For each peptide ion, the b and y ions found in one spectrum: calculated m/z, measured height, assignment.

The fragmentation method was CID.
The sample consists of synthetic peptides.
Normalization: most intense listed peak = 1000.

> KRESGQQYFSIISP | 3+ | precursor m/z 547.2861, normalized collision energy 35
203.103; 167 <y2>
251.143; 1 <b4++>
285.203; 1 <b2>
316.187; 10 <y3>
343.683; 4 <b6++>
407.712; 6 <b7++>
414.246; 1 <b3>
429.271; 2 <y4>
489.244; 11 <b8++>
501.278; 4 <b4>
516.303; 8 <y5>
558.299; 2 <b5>
562.778; 7 <b9++>
606.294; 15 <b10++>
662.836; 174 <b11++>
663.371; 174 <y6>
686.358; 6 <b6>
719.378; 855 <b12++>
756.378; 12 <y13++>
762.894; 1000 <b13++>
814.417; 2 <b7>
826.435; 2 <y7>
954.493; 1 <y8>
977.480; 1 <b8>
1124.548; 1 <b9>

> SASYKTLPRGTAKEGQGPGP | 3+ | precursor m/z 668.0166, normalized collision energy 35
246.108; 23 <b3>
269.137; 1 <b5++>
270.145; 64 <y3>
327.166; 38 <y4>
376.203; 1 <b7++>
385.196; 1 <y8++>
409.172; 11 <b4>
424.729; 2 <b8++>
455.225; 4 <y5>
471.238; 1 <y10++>
499.749; 1 <y11++>
502.780; 29 <b9++>
512.246; 19 <y6>
531.291; 3 <b10++>
537.267; 23 <b5>
581.814; 12 <b11++>
617.333; 25 <b12++>
626.326; 194 <y13++>
638.314; 31 <b6>
641.289; 15 <y7>
681.380; 35 <b13++>
682.868; 158 <y14++>
733.392; 1000 <y15++>
745.902; 24 <b14++>
751.398; 49 <b7>
769.384; 14 <y8>
774.412; 44 <b15++>
797.439; 564 <y16++>
838.442; 180 <b16++>
840.421; 21 <y9>
848.451; 12 <b8>
866.952; 280 <b17++>
878.971; 309 <y17++>
915.479; 10 <b18++>
922.487; 409 <y18++>
941.469; 5 <y10>
943.990; 92 <b19++>
958.005; 11 <y19++>
998.490; 35 <y11>
1004.552; 6 <b9>
1061.574; 2 <b10>
1154.591; 1 <y12>
1162.621; 2 <b11>
1233.659; 7 <b12>
1251.644; 14 <y13>
1361.754; 1 <b13>
1364.728; 2 <y14>
1465.776; 1 <y15>
1490.796; 1 <b14>
1547.818; 1 <b15>

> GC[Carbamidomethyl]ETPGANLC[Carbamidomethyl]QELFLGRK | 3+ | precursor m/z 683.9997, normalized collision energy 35
218.059; 66 <b2>
237.163; 2 <y4++>
303.214; 7 <y2>
347.102; 38 <b3>
360.235; 8 <y3>
367.240; 7 <y6++>
448.150; 120 <b4>
473.319; 7 <y4>
495.790; 6 <y8++>
545.202; 27 <b5>
575.805; 21 <y9++>
602.224; 15 <b6>
620.388; 32 <y5>
632.348; 16 <y10++>
673.261; 12 <b7>
689.369; 6 <y11++>
724.888; 27 <y12++>
733.472; 13 <y6>
753.398; 64 <y13++>
801.925; 1000 <y14++>
852.448; 319 <y15++>
862.515; 16 <y7>
900.388; 15 <b9>
916.970; 482 <y16++>
952.443; 15 <b17++>
990.573; 6 <y8>
1060.419; 5 <b10>
1150.604; 3 <y9>
1188.477; 6 <b11>
1317.520; 1 <b12>
1430.604; 2 <b13>

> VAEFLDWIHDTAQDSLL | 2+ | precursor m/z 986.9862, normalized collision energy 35
300.155; 9 <b3>
332.218; 11 <y3>
447.224; 43 <b4>
447.245; 43 <y4>
500.241; 11 <y9++>
556.282; 5 <b9++>
560.308; 64 <b5>
575.304; 82 <y5>
613.796; 12 <b10++>
646.341; 57 <y6>
664.320; 40 <b11++>
675.335; 92 <b6>
699.838; 12 <b12++>
707.336; 13 <y12++>
747.388; 31 <y7>
763.867; 129 <b13++>
763.878; 129 <y13++>
821.381; 250 <b14++>
837.412; 91 <y14++>
861.414; 102 <b7>
862.415; 184 <y8>
864.897; 611 <b15++>
901.933; 108 <y15++>
921.439; 1000 <b16++>
974.498; 93 <b8>
999.474; 133 <y9>
1111.557; 74 <b9>
1112.558; 164 <y10>
1226.584; 104 <b10>
1298.638; 153 <y11>
1327.632; 165 <b11>
1398.669; 190 <b12>
1413.664; 159 <y12>
1526.727; 213 <b13>
1526.749; 213 <y13>
1641.754; 97 <b14>
1673.817; 15 <y14>
1728.786; 27 <b15>
1802.859; 2 <y15>
1841.870; 3 <b16>
1873.897; 1 <y16>

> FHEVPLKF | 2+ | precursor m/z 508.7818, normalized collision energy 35
166.086; 99 <y1>
257.126; 79 <b4++>
285.135; 831 <b2>
294.181; 234 <y2>
302.197; 1 <y5++>
305.653; 8 <b5++>
362.195; 11 <b6++>
407.265; 20 <y3>
414.177; 357 <b3>
426.242; 198 <b7++>
435.248; 594 <y7++>
504.318; 7 <y4>
513.246; 139 <b4>
603.386; 179 <y5>
610.298; 45 <b5>
723.382; 1000 <b6>
732.429; 650 <y6>
851.477; 133 <b7>
869.488; 19 <y7>

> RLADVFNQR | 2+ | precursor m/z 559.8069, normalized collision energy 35
175.119; 39 <y1>
270.192; 18 <b2>
278.166; 1 <b5++>
282.648; 1 <y4++>
303.178; 21 <y2>
332.182; 2 <y5++>
341.230; 42 <b3>
351.700; 3 <b6++>
408.722; 7 <b7++>
417.220; 16 <y3>
425.214; 2 <y7++>
456.257; 990 <b4>
472.751; 4 <b8++>
481.756; 1 <y8++>
555.325; 12 <b5>
564.289; 16 <y4>
663.357; 1000 <y5>
702.393; 131 <b6>
778.384; 54 <y6>
816.436; 91 <b7>
849.421; 69 <y7>
944.495; 83 <b8>
962.505; 134 <y8>

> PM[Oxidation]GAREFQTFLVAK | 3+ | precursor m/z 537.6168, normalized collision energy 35
159.113; 1 <y3++>
218.150; 100 <y2>
245.095; 95 <b2>
265.131; 12 <b5++>
289.189; 3 <y5++>
302.117; 11 <b3>
317.218; 49 <y3>
329.652; 30 <b6++>
339.713; 7 <y6++>
373.154; 14 <b4>
403.187; 72 <b7++>
430.302; 44 <y4>
467.216; 120 <b8++>
477.276; 7 <y8++>
517.740; 106 <b9++>
529.255; 25 <b5>
541.798; 3 <y9++>
577.371; 190 <y5>
591.274; 388 <b10++>
619.848; 20 <y10++>
647.816; 560 <b11++>
655.367; 57 <y11++>
658.298; 22 <b6>
678.419; 160 <y6>
683.878; 1000 <y12++>
697.350; 96 <b12++>
732.869; 29 <b13++>
757.395; 837 <y13++>
805.366; 31 <b7>
806.477; 60 <y7>
933.425; 45 <b8>
953.545; 16 <y8>
1034.472; 14 <b9>
1082.588; 6 <y9>
1181.541; 16 <b10>
1238.689; 3 <y10>
1294.625; 12 <b11>
1309.726; 1 <y11>
1366.748; 1 <y12>
1393.693; 1 <b12>

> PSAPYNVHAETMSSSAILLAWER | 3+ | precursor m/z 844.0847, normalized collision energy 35
256.129; 8 <b3>
304.162; 54 <y2>
353.182; 40 <b4>
394.227; 28 <y6++>
469.230; 61 <b9++>
486.287; 67 <y8++>
490.241; 600 <y3>
516.245; 30 <b5>
533.751; 67 <b10++>
561.278; 1000 <y4>
573.319; 80 <y10++>
584.275; 140 <b11++>
630.288; 79 <b6>
649.795; 195 <b12++>
674.362; 593 <y5>
682.356; 116 <y12++>
693.311; 127 <b13++>
729.357; 225 <b7>
736.827; 195 <b14++>
780.343; 527 <b15++>
787.446; 673 <y6>
797.401; 176 <y14++>
815.862; 357 <b16++>
832.919; 355 <y15++>
866.416; 96 <b8>
872.404; 401 <b17++>
900.530; 471 <y7>
901.449; 366 <y16++>
937.453; 134 <b9>
950.983; 104 <y17++>
971.567; 309 <y8>
985.488; 870 <b19++>
1021.007; 304 <b20++>
1058.599; 216 <y9>
1066.495; 79 <b10>
1089.536; 68 <y19++>
1114.046; 90 <b21++>
1138.062; 88 <y20++>
1145.631; 124 <y10>
1167.543; 49 <b11>
1173.581; 205 <y21++>
1178.568; 259 <b22++>
1217.097; 35 <y22++>
1232.663; 126 <y11>
1298.583; 39 <b12>
1363.704; 75 <y12>
1385.615; 58 <b13>
1464.752; 33 <y13>
1472.647; 23 <b14>
1559.679; 3 <b15>
1593.794; 10 <y14>
1630.717; 8 <b16>
1664.831; 11 <y15>
1743.801; 4 <b17>

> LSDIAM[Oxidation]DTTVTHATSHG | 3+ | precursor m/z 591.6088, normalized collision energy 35
201.093; 66 <y4++>
201.123; 66 <b2>
213.098; 13 <y2>
300.130; 16 <y3>
305.141; 12 <y6++>
316.150; 144 <b3>
355.664; 23 <y7++>
401.178; 160 <y4>
405.199; 28 <y8++>
429.234; 74 <b4>
455.723; 48 <y9++>
472.215; 59 <y5>
500.271; 58 <b5>
506.246; 110 <y10++>
563.760; 92 <y11++>
609.274; 34 <y6>
637.278; 359 <y12++>
647.307; 20 <b6>
651.306; 19 <b12++>
672.796; 721 <y13++>
686.824; 21 <b13++>
710.322; 50 <y7>
729.338; 276 <y14++>
737.348; 9 <b14++>
762.334; 27 <b7>
786.852; 1000 <y15++>
809.390; 19 <y8>
830.368; 437 <y16++>
849.394; 10 <b16++>
863.382; 20 <b8>
910.438; 17 <y9>
964.429; 9 <b9>
1011.485; 35 <y10>
1063.498; 2 <b10>
1126.512; 9 <y11>
1164.545; 1 <b11>
1273.548; 3 <y12>
1344.585; 1 <y13>
1457.669; 1 <y14>

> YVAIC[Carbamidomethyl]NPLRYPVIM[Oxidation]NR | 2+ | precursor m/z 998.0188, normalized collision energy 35
289.162; 60 <y2>
334.176; 191 <b3>
436.197; 63 <y3>
447.260; 65 <b4>
544.289; 38 <b9++>
549.281; 35 <y4>
589.329; 73 <y9++>
607.291; 76 <b5>
625.821; 64 <b10++>
637.856; 222 <y10++>
648.350; 80 <y5>
674.348; 134 <b11++>
694.877; 213 <y11++>
721.334; 236 <b6>
745.403; 651 <y6>
774.892; 136 <y12++>
780.424; 173 <b13++>
818.387; 93 <b7>
831.434; 113 <y13++>
853.941; 137 <b14++>
866.953; 110 <y14++>
908.466; 660 <y7>
910.963; 183 <b15++>
916.487; 123 <y15++>
931.471; 467 <b8>
1087.572; 1000 <b9>
1177.651; 21 <y9>
1250.635; 821 <b10>
1274.704; 19 <y10>
1347.688; 44 <b11>
1446.756; 357 <b12>
1548.777; 9 <y12>
1559.840; 479 <b13>
1706.876; 102 <b14>
1820.919; 311 <b15>

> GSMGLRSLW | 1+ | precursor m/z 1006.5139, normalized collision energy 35
318.181; 4 <y2>
333.123; 42 <b4>
405.213; 4 <y3>
446.207; 138 <b5>
561.314; 79 <y4>
602.308; 1000 <b6>
674.398; 48 <y5>
689.340; 559 <b7>
731.420; 151 <y6>
802.424; 936 <b8>
862.460; 185 <y7>
949.492; 68 <y8>